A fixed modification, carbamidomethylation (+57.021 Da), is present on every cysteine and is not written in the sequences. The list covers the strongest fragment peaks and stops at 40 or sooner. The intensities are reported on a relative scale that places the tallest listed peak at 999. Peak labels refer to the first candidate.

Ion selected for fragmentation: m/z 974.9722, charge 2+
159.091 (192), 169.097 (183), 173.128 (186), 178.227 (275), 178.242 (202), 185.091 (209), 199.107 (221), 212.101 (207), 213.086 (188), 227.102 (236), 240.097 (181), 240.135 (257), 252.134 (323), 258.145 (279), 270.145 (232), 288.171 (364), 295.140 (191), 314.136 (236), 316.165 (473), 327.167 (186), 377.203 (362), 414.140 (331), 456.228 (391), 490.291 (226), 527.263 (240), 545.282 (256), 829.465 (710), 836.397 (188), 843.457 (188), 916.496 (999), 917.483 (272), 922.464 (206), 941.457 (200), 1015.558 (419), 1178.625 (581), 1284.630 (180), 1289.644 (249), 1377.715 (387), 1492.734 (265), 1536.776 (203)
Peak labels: y3 = 377.203; y4 = 490.291; y7 = 829.465; y8 = 916.496; y9 = 1015.558; y10 = 1178.625; y12 = 1377.715; b3 = 414.140; y2-H2O = 258.145; y11-NH3 = 1289.644; b3-H3PO4 = 316.165; b8-H3PO4 = 836.397; internal SP = 185.091; internal PE-CO = 199.107; internal PE = 227.102; internal SPE = 314.136
Peptide candidates: {"S(ph)FVGTAQYVSPELLTEK": "99%"}
Modifications: phosphorylation on S1 | Formula: C85H134N19O31P | Monoisotopic mass: 1947.9231 Da | Bond coverage: 8 of 16 | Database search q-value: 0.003 | Observed mass: 1947.930 Da | Cleavage: one end was not made by the enzyme

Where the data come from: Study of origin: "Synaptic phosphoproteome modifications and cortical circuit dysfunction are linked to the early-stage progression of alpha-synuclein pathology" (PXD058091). Species of origin: Mus musculus. Sample details: strain: C57; material: sensorimotor cortex homogenate; treatment: alpha-synuclein preformed fibrils; time: 3 months post-injection; extract: phosphopeptide enrichment (PolyMAC). Protein digestion was performed with trypsin. Acquisition: HCD on Orbitrap Fusion Lumos.